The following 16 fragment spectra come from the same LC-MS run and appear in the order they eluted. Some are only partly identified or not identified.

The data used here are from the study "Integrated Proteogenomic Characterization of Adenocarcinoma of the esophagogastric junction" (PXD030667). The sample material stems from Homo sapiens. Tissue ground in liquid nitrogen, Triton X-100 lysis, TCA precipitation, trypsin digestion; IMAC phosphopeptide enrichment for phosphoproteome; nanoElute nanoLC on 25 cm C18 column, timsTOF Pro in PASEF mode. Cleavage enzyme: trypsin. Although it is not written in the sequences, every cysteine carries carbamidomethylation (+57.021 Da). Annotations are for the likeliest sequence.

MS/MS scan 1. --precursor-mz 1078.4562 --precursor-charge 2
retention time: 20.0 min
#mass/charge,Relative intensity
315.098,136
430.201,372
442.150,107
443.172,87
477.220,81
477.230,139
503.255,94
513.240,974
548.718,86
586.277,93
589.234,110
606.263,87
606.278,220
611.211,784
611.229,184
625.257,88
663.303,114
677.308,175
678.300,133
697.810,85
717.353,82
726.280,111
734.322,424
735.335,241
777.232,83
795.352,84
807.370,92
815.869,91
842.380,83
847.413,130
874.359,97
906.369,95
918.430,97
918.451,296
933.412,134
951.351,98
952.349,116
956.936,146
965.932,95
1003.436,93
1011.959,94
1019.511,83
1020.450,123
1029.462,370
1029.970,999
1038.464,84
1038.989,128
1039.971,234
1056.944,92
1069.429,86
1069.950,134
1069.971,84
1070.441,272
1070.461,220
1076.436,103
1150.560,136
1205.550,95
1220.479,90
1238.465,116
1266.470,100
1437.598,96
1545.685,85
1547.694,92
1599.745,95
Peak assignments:
y4: 477.230
y5 +E: 606.278
y6 +A: 677.308
y7 +G: 734.322
y8 +I: 847.413
y9 +A: 918.451
y10 +T: 1019.511
y12 +GE: 1205.550
y15 +PEN: 1545.685
b4: 430.201
b5 +T[Phospho]: 611.211
b8 +PEN: 951.351
b11 +GET: 1238.465
b5-H3PO4: 513.240
b11-H2O: 1220.479
b11-NH3++: 611.229
b12-H3PO4++: 606.263
p-H3PO4++: 1029.462
p-NH3++: 1069.950
b8 isotope: 952.349
p-NH3++ isotope: 1070.461
Candidate sequences:
1. TGRDT[Phospho]PENGETAIGAENSEK: 95%
Theoretical neutral mass: 2154.9067 Da
Mass error: -4.1 ppm
Backbone bonds with an ion: 10 of 19
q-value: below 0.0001
Organism: Homo sapiens

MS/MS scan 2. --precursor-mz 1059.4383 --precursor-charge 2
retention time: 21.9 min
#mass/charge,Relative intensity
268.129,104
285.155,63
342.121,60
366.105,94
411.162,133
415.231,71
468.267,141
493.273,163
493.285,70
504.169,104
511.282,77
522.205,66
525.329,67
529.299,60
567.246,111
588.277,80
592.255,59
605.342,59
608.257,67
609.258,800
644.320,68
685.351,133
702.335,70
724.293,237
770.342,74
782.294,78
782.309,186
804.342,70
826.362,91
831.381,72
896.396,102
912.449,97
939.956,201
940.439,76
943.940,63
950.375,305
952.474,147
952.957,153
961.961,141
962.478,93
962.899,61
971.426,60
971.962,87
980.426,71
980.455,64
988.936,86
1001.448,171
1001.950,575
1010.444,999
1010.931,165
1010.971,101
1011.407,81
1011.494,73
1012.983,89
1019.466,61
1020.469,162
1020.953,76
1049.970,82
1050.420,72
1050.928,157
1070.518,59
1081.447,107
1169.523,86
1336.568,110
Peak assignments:
y3 +S[Phospho]PK: 411.162
y5 +PT: 609.258
y6 +D: 724.293
y8 +PE: 950.375
y12: 1336.568
b6: 782.309
b8 +LD: 1010.444
y5-H3PO4: 511.282
b4-H3PO4: 468.267
b8-H3PO4: 912.449
b10-H3PO4: 1070.518
p-H2O++: 1050.420
p-NH3++: 1050.928
internal PTS[Phospho]: 366.105
Candidate sequences:
1. RKNS[Phospho]TDLDSAPEDPTS[Phospho]PK: 80%
2. RKNST[Phospho]DLDSAPEDPTS[Phospho]PK: 5%
Same sequence; the site is what is uncertain.
Organism: Homo sapiens

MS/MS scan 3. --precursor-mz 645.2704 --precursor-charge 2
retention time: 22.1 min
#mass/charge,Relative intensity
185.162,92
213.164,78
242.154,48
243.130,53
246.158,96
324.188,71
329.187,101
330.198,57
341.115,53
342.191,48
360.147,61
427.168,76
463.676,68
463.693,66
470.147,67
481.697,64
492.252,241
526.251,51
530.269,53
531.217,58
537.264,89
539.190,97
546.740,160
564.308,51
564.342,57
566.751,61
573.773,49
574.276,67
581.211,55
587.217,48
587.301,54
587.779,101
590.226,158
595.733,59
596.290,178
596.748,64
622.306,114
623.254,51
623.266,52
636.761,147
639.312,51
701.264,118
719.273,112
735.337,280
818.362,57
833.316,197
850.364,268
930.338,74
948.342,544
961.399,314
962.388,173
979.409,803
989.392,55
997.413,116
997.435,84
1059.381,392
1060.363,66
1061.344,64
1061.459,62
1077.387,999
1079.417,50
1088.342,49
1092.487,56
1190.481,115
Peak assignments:
y2 +AR: 246.158
y3 +T[Phospho]: 427.168
y4 +Y: 590.226
y5 +E: 719.273
y5++: 360.147
y6 +N: 833.316
y7 +D: 948.342
y8 +E: 1077.387
y8++: 539.190
y9 +I: 1190.481
y9++: 595.733
b2 +VI: 213.164
y4-H3PO4: 492.252
y5-H2O: 701.264
y6-H3PO4: 735.337
y7-H3PO4: 850.364
y7-H2O: 930.338
y8-H3PO4: 979.409
y8-H2O: 1059.381
y8-NH3: 1060.363
y9-H3PO4: 1092.487
y9-NH3++: 587.217
b3-H2O: 324.188
a2: 185.162
p-H3PO4++: 596.290
p-NH3++: 636.761
Candidate sequences:
1. VIEDNEYT[Phospho]AR: 99%
Theoretical neutral mass: 1288.5337 Da
Mass error: -5.7 ppm
Backbone bonds with an ion: 8 of 9
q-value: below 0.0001

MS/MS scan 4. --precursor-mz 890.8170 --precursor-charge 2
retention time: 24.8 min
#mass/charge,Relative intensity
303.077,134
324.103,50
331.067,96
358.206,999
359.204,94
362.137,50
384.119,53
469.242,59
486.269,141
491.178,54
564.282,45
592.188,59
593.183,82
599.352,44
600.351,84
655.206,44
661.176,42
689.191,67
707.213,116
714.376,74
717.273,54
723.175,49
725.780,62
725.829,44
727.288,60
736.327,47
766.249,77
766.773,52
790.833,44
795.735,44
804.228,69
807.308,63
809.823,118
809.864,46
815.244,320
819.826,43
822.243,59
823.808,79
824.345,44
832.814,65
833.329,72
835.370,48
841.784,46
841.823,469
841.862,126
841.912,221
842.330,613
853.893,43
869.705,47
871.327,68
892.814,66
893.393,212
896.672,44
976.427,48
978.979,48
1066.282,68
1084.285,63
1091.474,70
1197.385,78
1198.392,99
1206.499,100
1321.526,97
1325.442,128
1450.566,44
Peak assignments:
y3 +PNK: 358.206
y4 +Q: 486.269
y5 +L: 599.352
y6 +D: 714.376
y8 +DM[Oxidation]: 976.427
y9 +D: 1091.474
y10 +D: 1206.499
y11 +D: 1321.526
y12 +E: 1450.566
y12++: 725.780
y13++ +Y: 807.308
b2 +S[Phospho]Y: 331.067
y4-NH3: 469.242
y12-NH3++: 717.273
b3-H3PO4: 362.137
b5-H3PO4: 592.188
b6-H3PO4: 707.213
b7-H3PO4: 822.243
b9-H3PO4: 1084.285
b10-H3PO4: 1197.385
b11-H3PO4: 1325.442
a2: 303.077
p-H3PO4++: 841.823
internal DM[Oxidation]DL: 491.178
p-H3PO4++ isotope: 842.330
b10-H3PO4 isotope: 1198.392
Candidate sequences:
1. S[Phospho]YEDDDDM[Oxidation]DLQPNK: 99%
Theoretical neutral mass: 1779.6183 Da
Mass error: +0.7 ppm
Backbone bonds with an ion: 10 of 13
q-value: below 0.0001
Organism: Homo sapiens

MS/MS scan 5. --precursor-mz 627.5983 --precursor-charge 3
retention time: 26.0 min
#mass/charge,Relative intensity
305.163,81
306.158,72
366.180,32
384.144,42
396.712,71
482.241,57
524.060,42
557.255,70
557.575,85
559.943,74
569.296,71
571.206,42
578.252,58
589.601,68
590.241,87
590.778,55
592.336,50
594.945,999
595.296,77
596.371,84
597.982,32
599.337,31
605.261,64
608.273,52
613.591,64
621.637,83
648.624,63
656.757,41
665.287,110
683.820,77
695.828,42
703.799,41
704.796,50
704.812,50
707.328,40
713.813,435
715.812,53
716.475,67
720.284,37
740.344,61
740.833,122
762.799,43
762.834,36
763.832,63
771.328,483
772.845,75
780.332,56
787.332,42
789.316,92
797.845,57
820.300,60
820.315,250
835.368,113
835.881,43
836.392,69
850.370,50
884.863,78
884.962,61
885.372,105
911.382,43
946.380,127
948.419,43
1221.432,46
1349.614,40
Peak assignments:
y4: 605.261
y5 +D: 720.284
y7 +PE: 946.380
y10++ +AS[Phospho]K: 656.757
y12++ +PD: 762.799
y13++ +D: 820.315
b5: 569.296
b13++: 789.316
y11-H3PO4++: 665.287
y12-H3PO4++: 713.813
y13-H3PO4++: 771.328
y14-H3PO4++: 835.368
b13-H3PO4++: 740.344
b13-H2O++: 780.332
p-H3PO4+++: 594.945
Candidate sequences:
1. IKDPDAS[Phospho]KPEDWDER: 99%
Theoretical neutral mass: 1879.7989 Da
Mass error: -13.7 ppm
Backbone bonds with an ion: 7 of 14
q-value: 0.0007
Organism: Homo sapiens

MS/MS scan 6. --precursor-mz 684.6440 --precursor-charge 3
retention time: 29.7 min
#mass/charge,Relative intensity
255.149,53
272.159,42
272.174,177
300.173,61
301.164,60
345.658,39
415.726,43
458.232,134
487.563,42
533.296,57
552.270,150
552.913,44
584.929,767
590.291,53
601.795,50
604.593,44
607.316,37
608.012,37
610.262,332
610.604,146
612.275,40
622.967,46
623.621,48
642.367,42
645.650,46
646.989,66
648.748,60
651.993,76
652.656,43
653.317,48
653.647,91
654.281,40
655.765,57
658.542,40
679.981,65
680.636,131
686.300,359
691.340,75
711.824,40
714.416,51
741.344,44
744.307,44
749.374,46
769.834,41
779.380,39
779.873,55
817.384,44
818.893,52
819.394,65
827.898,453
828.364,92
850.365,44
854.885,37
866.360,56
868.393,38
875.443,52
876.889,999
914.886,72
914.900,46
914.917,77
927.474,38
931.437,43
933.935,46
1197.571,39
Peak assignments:
y4: 458.232
y6 +KK: 714.416
y14++: 828.364
y15++ +P: 876.889
y15+++: 584.929
b2 +WL: 300.173
y13-H2O++: 769.834
y14-H3PO4++: 779.380
y15-H3PO4++: 827.898
b5-NH3: 607.316
a2: 272.174
p-H3PO4+++: 651.993
Candidate sequences:
1. WLPVQES[Phospho]STDDKKPGER: 40%
2. WLPVQESS[Phospho]TDDKKPGER: 30%
3. WLPVQESST[Phospho]DDKKPGER: 20%
Same sequence; the site is what is uncertain.
Organism: Homo sapiens

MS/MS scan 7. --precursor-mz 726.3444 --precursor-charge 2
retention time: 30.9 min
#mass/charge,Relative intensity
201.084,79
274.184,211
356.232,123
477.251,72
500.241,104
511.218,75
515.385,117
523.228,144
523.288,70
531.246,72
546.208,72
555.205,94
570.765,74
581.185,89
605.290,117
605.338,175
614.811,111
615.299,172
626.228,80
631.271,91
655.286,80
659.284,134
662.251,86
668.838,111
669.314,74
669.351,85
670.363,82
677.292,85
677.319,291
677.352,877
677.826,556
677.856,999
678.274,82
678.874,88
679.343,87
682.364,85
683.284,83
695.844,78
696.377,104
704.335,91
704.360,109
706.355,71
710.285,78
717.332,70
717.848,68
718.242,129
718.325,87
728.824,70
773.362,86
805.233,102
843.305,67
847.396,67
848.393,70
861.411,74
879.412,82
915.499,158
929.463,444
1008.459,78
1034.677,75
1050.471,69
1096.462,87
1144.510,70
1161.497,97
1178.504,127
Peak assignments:
y2 +VR: 274.184
y5 +ESD: 605.290
y6 +V: 704.360
y9 +PGA: 929.463
y10 +S[Phospho]: 1096.462
b3 +KNL: 356.232
b4 +S[Phospho]: 523.228
b6 +PG: 677.292
b8 +AV: 847.396
b11 +ESD: 1178.504
b6-H2O: 659.284
b11-NH3: 1161.497
p-H3PO4++: 677.352
p-H2O++: 717.332
p-NH3++: 717.848
p-H3PO4++ isotope: 677.856
b8 isotope: 848.393
Candidate sequences:
1. KNLS[Phospho]PGAVESDVR: 99%
Theoretical neutral mass: 1450.6817 Da
Mass error: -5.1 ppm
Backbone bonds with an ion: 6 of 12
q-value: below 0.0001
Organism: Homo sapiens

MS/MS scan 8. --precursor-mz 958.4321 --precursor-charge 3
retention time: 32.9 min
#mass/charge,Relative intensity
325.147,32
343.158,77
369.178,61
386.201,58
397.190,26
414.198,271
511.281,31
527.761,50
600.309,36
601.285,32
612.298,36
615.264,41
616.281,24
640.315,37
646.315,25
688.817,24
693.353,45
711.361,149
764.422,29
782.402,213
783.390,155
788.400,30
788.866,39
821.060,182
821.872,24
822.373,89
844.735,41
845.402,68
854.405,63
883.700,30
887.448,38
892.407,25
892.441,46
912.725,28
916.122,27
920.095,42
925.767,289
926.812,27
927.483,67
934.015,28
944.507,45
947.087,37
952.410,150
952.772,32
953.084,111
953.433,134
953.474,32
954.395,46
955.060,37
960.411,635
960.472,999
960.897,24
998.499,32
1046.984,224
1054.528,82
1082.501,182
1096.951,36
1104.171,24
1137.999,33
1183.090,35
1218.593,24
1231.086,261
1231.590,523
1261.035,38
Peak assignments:
y5: 646.315
y6 +H: 783.390
y7 +A: 854.405
y8 +V: 953.474
y9 +T: 1054.528
y9++: 527.761
b6: 600.309
b12: 1218.593
b15++ +QET: 788.866
b17++ +Y[Phospho]T: 960.897
b12-NH3++: 601.285
p-H3PO4+++: 925.767
p-H2O+++: 952.410
p-NH3+++: 952.772
Candidate sequences:
1. RAPSTSPSFEGTQETY[Phospho]TVAHEENVR: 30%
2. RAPSTSPSFEGTQET[Phospho]YTVAHEENVR: 20%
3. RAPSTSPS[Phospho]FEGTQETYTVAHEENVR: 20%
4. RAPSTSPSFEGT[Phospho]QETYTVAHEENVR: 10%
Same sequence; the site is what is uncertain.
Organism: Homo sapiens

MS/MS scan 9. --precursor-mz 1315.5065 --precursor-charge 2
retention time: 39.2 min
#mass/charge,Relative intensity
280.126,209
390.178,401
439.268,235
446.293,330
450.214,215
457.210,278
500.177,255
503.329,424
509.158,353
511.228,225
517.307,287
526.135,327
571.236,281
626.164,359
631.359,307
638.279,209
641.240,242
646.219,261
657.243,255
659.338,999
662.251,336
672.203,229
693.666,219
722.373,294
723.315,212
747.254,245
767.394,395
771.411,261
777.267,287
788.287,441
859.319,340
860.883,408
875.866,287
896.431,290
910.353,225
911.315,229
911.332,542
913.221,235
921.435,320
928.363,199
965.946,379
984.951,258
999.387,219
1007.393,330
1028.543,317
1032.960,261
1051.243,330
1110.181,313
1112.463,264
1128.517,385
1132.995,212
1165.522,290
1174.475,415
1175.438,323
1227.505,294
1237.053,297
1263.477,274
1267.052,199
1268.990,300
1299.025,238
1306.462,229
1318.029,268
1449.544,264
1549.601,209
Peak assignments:
y7: 928.363
y8 +A: 999.387
y9 +L: 1112.463
y10 +D: 1227.505
b7: 788.287
b10 +EEE: 1175.438
y7-H2O: 910.353
y7-NH3: 911.332
b6-H2O: 641.240
Candidate sequences:
1. AAEEEEEEEEEVDLACT[Phospho]PTDVR: 60%
2. AAEEEEEEEEEVDLACTPT[Phospho]DVR: 30%
Same sequence; the site is what is uncertain.
Organism: Homo sapiens

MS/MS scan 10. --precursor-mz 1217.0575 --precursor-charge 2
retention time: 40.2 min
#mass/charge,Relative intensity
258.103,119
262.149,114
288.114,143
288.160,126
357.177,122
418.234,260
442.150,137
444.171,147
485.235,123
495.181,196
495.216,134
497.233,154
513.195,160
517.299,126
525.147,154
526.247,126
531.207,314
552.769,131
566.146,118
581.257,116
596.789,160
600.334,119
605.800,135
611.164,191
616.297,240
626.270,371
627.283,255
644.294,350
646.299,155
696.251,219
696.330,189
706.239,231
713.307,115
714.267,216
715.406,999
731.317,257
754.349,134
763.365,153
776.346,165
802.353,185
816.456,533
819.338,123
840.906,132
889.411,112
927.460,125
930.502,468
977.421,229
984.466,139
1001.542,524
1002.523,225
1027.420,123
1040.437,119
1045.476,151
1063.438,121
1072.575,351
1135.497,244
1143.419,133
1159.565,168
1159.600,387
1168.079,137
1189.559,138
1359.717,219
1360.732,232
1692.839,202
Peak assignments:
y2 +SR: 262.149
y4 +GV: 418.234
y5 +V: 517.299
y7 +PT: 715.406
y8 +T: 816.456
y9 +N: 930.502
y10 +A: 1001.542
y11 +A: 1072.575
y12 +S: 1159.600
y14 +SL: 1359.717
b3 +AES: 288.114
b5-H2O: 444.171
b6-H3PO4: 531.207
b6-H2O: 611.164
b7-H3PO4: 644.294
b8-H3PO4: 731.317
b12-H3PO4: 1063.438
b12-H2O: 1143.419
p-H3PO4++: 1168.079
y14 isotope: 1360.732
Candidate sequences:
1. AESSSS[Phospho]ISSSASLSAANTPTVGVSR: 25%
2. AESS[Phospho]SSISSSASLSAANTPTVGVSR: 20%
3. AESSSSIS[Phospho]SSASLSAANTPTVGVSR: 15%
4. AESSSSISS[Phospho]SASLSAANTPTVGVSR: 10%
Same sequence; the site is what is uncertain.

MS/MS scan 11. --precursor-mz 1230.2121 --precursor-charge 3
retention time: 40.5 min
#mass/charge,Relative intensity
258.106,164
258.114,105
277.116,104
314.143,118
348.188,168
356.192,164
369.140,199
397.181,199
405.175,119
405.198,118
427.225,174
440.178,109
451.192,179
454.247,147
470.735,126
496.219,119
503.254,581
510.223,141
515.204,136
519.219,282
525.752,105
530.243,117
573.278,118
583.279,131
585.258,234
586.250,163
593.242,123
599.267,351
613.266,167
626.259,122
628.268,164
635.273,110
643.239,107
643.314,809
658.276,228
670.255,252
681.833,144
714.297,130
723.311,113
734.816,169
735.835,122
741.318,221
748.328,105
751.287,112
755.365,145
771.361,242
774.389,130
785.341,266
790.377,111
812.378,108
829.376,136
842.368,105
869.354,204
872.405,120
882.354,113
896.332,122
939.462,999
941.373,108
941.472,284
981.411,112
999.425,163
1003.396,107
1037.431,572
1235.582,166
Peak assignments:
y5: 503.254
y6 +S[Phospho]: 670.255
y8 +QA: 869.354
y10 +PA: 1037.431
y10++: 519.219
b5: 613.266
b6 +Q: 741.318
y7-H3PO4: 643.314
y8-H3PO4: 771.361
y10-H3PO4: 939.462
y10-H2O++: 510.223
y16-H3PO4++: 790.377
b6-H2O: 723.311
b8-NH3: 981.411
internal QQG: 314.143
Candidate sequences:
1. ASQYYQEQEQAAAAAAAASTQAQQGQPAQAS[Phospho]PSSGR: 60%

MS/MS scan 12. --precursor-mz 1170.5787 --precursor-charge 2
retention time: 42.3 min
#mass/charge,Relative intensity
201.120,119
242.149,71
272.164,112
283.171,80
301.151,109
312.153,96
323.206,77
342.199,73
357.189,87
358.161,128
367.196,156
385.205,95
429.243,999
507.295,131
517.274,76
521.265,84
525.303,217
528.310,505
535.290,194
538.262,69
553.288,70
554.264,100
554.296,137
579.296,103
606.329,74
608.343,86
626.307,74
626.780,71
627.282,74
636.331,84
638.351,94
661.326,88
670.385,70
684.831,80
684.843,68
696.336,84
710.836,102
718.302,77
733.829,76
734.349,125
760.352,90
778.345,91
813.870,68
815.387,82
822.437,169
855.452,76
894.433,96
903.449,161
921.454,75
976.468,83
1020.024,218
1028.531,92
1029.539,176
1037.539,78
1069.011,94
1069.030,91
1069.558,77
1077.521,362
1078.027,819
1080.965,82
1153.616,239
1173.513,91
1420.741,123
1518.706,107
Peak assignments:
y5: 429.243
y6 +V: 528.310
y8 +AA: 670.385
y13: 1153.616
y16 +PTS[Phospho]: 1518.706
y19++ +PAT: 894.433
y23++: 1077.521
b9: 822.437
y16-H3PO4: 1420.741
y23-H3PO4++: 1028.531
y23-NH3++: 1069.011
b6-H2O: 535.290
internal AAV: 242.149
internal PPAT: 367.196
y23++ isotope: 1078.027
Candidate sequences:
1. SVPPATPATPTS[Phospho]PATVDAAVPGAGK: 80%
2. SVPPATPATPT[Phospho]SPATVDAAVPGAGK: 10%
Same sequence; the site is what is uncertain.
Organism: Homo sapiens

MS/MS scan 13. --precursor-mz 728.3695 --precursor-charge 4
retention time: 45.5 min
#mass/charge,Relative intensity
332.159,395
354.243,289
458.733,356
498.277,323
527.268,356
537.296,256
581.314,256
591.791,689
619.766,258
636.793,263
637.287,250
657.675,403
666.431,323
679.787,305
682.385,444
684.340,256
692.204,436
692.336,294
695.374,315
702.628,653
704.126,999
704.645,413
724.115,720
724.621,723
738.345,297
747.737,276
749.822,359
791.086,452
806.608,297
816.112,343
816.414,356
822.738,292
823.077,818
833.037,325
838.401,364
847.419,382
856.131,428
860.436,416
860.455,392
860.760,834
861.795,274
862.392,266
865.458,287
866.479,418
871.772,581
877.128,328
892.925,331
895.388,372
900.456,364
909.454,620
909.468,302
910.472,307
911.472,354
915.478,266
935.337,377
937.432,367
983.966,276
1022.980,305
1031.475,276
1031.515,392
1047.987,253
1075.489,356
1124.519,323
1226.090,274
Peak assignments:
y9++: 498.277
y16++: 915.478
y21+++: 822.738
y22+++ +I: 860.436
y23+++ +F: 909.468
b3 +SPF: 332.159
b10++: 591.791
b17++: 1022.980
y11-H3PO4++: 581.314
y16-H3PO4++: 866.479
p-NH3++++: 724.115
y21+++ isotope: 823.077
Candidate sequences:
1. SPFIEEQLHTVLEKS[Phospho]PENSPPVKPK: 80%
2. SPFIEEQLHTVLEKSPENS[Phospho]PPVKPK: 5%
Same sequence; the site is what is uncertain.
Organism: Homo sapiens

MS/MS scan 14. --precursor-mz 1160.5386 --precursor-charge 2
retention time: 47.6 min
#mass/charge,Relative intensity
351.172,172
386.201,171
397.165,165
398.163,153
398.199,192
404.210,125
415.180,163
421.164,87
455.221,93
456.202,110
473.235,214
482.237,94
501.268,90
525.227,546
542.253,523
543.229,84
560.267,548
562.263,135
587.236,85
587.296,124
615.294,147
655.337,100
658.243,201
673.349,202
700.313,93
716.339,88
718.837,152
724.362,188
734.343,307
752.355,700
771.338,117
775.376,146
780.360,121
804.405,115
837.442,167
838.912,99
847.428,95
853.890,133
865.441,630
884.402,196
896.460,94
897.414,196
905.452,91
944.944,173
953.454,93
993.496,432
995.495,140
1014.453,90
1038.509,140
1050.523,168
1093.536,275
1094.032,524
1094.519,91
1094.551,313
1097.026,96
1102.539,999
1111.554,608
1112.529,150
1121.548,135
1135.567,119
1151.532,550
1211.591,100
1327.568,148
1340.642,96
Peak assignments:
y3 +QEK: 404.210
y5 +SS[Phospho]: 658.243
y6 +L: 771.338
y7 +L: 884.402
y11: 1327.568
y16++: 953.454
b4: 415.180
b6 +IS: 615.294
b7 +H: 752.355
b8 +L: 865.441
b9 +Q: 993.496
b10 +G: 1050.523
b13++ +QEE: 718.837
b14++ +L: 775.376
y3-H2O: 386.201
y4-H3PO4: 473.235
y5-H3PO4: 560.267
y6-H3PO4: 673.349
y14-H3PO4++: 804.405
y16-NH3++: 944.944
b4-H2O: 397.165
b7-H2O: 734.343
b8-H2O: 847.428
b18-NH3++: 1014.453
b19-H3PO4++: 1038.509
a7: 724.362
a8: 837.442
p-H3PO4++: 1111.554
p-H2O++: 1151.532
Candidate sequences:
1. EGLDISHLQGQEELLSS[Phospho]QEK: 95%
Theoretical neutral mass: 2319.0632 Da
Mass error: -0.2 ppm
Backbone bonds with an ion: 10 of 19
Organism: Homo sapiens

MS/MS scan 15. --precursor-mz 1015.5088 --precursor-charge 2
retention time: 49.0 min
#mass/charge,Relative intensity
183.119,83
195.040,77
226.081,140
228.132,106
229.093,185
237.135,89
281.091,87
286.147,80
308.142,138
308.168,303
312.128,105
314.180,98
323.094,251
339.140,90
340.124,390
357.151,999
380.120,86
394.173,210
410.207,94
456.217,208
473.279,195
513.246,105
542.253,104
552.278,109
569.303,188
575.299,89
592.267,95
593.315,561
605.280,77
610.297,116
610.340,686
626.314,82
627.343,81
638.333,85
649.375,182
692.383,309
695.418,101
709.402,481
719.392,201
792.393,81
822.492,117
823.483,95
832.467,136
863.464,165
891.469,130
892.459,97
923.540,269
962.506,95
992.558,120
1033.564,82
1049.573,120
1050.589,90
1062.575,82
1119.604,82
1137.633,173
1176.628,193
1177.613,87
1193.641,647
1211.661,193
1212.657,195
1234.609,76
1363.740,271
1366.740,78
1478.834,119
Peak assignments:
y4: 473.279
y5 +H: 610.340
y6 +V: 709.402
y7 +I: 822.492
y8 +T: 923.540
y11 +SGS[Phospho]: 1234.609
b2 +NN: 229.093
b3 +Q: 357.151
b4 +V: 456.217
b5 +L: 569.303
b6 +G: 626.314
y2-NH3: 286.147
y5-NH3: 593.315
y6-NH3: 692.383
y9-H3PO4: 992.558
y10-H3PO4: 1049.573
y12-H3PO4: 1193.641
y14-H3PO4: 1363.740
y17-H2O++: 892.459
b3-H2O: 339.140
b3-NH3: 340.124
b5-NH3: 552.278
internal QV: 228.132
internal VH: 237.135
internal VHA: 308.168
Candidate sequences:
1. NNQVLGIGSGS[Phospho]TIVHAVQR: 95%
Theoretical neutral mass: 2029.0106 Da
Mass error: -3.7 ppm
Backbone bonds with an ion: 11 of 18
Organism: Homo sapiens

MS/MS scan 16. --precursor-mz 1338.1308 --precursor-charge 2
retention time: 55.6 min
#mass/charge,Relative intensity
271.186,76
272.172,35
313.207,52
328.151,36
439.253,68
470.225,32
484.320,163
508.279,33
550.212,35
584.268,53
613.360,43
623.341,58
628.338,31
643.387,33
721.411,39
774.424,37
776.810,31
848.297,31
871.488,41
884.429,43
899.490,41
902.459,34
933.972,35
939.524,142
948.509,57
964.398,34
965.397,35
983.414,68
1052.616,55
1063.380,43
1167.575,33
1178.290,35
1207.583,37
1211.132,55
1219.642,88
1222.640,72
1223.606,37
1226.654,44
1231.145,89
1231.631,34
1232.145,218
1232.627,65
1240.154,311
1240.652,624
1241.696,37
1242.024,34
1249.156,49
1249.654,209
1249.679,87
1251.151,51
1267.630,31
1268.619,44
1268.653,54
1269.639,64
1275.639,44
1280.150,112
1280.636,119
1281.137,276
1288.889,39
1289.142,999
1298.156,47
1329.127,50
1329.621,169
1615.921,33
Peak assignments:
y4: 484.320
y5 +E: 613.360
y9: 939.524
y10 +L: 1052.616
b2 +RR: 313.207
b13++: 776.810
b4-H3PO4: 439.253
b9-H3PO4: 884.429
b9-H2O: 964.398
p-H3PO4++: 1289.142
p-H2O++: 1329.127
p-NH3++: 1329.621
b9-H2O isotope: 965.397
Candidate sequences:
1. RRGS[Phospho]SGSVDET[Phospho]LFALPAASEPVIR: 35%
2. RRGSS[Phospho]GSVDET[Phospho]LFALPAASEPVIR: 15%
3. RRGSSGS[Phospho]VDET[Phospho]LFALPAASEPVIR: 15%
4. RRGS[Phospho]S[Phospho]GSVDETLFALPAASEPVIR: 10%
Same sequence; the site is what is uncertain.